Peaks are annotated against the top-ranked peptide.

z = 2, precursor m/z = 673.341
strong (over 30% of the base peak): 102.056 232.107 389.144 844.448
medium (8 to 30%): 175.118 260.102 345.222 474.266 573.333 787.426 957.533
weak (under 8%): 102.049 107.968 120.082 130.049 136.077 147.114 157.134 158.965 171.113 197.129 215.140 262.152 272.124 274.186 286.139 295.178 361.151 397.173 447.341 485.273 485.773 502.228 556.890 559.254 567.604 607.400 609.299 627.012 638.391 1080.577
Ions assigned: nothing assigned
Match: no confident match

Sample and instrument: Organism(s): Homo sapiens. Sample conditions: strain: HEK293T; material: cells; extract: GST-linear TUBE pulldown, in-gel tryptic digest. Digestion protease: trypsin. Precursors were fragmented using HCD; instrument: Q Exactive.